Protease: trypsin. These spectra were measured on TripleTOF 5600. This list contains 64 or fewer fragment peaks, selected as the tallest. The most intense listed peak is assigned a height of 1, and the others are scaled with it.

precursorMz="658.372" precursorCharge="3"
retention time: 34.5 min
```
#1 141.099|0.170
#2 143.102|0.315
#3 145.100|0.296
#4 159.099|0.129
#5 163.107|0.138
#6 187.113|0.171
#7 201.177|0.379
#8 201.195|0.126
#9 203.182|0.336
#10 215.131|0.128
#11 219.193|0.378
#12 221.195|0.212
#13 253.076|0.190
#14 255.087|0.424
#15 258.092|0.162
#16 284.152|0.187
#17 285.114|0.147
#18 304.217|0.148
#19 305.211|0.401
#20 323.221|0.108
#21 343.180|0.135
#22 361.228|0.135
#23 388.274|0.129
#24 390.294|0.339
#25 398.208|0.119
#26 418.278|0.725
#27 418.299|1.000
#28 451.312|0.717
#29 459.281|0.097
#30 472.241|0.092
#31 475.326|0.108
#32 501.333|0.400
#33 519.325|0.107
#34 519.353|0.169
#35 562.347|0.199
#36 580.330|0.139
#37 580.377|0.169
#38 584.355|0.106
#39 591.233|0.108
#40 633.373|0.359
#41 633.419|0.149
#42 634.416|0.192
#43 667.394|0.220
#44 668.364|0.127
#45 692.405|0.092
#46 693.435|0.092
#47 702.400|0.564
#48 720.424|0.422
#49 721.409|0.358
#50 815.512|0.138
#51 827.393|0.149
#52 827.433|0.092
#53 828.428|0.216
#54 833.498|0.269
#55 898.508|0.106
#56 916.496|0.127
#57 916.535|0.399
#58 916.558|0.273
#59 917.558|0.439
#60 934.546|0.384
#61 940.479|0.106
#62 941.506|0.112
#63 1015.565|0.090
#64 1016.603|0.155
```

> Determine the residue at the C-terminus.
K, that is, lysine.

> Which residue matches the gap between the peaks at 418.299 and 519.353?
A residue mass of 101.048, that of threonine (T), matches the observed gap of 101.054.

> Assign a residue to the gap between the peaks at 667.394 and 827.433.
Taking the difference yields 160.039, in agreement with cysteine (C) with carbamidomethylation, residue mass 160.031.

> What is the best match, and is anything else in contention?
[iTRAQ8plex]-ITNSLTVLC[Carbamidomethyl]SEK[iTRAQ8plex] [secure, 99%]

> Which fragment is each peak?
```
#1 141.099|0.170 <n/a>
#2 143.102|0.315 <n/a>
#3 145.100|0.296 <n/a>
#4 159.099|0.129 <n/a>
#5 163.107|0.138 <n/a>
#6 187.113|0.171 <n/a>
#7 201.177|0.379 <n/a>
#8 201.195|0.126 <n/a>
#9 203.182|0.336 <n/a>
#10 215.131|0.128 <n/a>
#11 219.193|0.378 <n/a>
#12 221.195|0.212 <n/a>
#13 253.076|0.190 <n/a>
#14 255.087|0.424 <n/a>
#15 258.092|0.162 <n/a>
#16 284.152|0.187 <n/a>
#17 285.114|0.147 <n/a>
#18 304.217|0.148 <n/a>
#19 305.211|0.401 <n/a>
#20 323.221|0.108 <n/a>
#21 343.180|0.135 <n/a>
#22 361.228|0.135 <n/a>
#23 388.274|0.129 <n/a>
#24 390.294|0.339 <n/a>
#25 398.208|0.119 <n/a>
#26 418.278|0.725 <n/a>
#27 418.299|1.000 <b1>
#28 451.312|0.717 <y1>
#29 459.281|0.097 <n/a>
#30 472.241|0.092 <n/a>
#31 475.326|0.108 <n/a>
#32 501.333|0.400 <b2-H2O>
#33 519.325|0.107 <n/a>
#34 519.353|0.169 <b2>
#35 562.347|0.199 <y2-H2O>
#36 580.330|0.139 <n/a>
#37 580.377|0.169 <n/a>
#38 584.355|0.106 <n/a>
#39 591.233|0.108 <n/a>
#40 633.373|0.359 <n/a>
#41 633.419|0.149 <n/a>
#42 634.416|0.192 <n/a>
#43 667.394|0.220 <y3>
#44 668.364|0.127 <n/a>
#45 692.405|0.092 <n/a>
#46 693.435|0.092 <n/a>
#47 702.400|0.564 <b4-H2O>
#48 720.424|0.422 <b4>
#49 721.409|0.358 <n/a>
#50 815.512|0.138 <n/a>
#51 827.393|0.149 <n/a>
#52 827.433|0.092 <y4>
#53 828.428|0.216 <n/a>
#54 833.498|0.269 <b5>
#55 898.508|0.106 <n/a>
#56 916.496|0.127 <n/a>
#57 916.535|0.399 <b6-H2O>
#58 916.558|0.273 <n/a>
#59 917.558|0.439 <n/a>
#60 934.546|0.384 <b6>
#61 940.479|0.106 <n/a>
#62 941.506|0.112 <n/a>
#63 1015.565|0.090 <n/a>
#64 1016.603|0.155 <b7-NH3>
```

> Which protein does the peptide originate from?
Eukaryotic translation initiation factor 3 subunit J (Eif3j, A0JPM9), residues 200 to 211.

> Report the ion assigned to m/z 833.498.
Identity of m/z 833.498: b5 - the first 5 residues (ITNSL), charge 1+.

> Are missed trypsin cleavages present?
It has none.

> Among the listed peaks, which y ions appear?
y1, y3 and y4.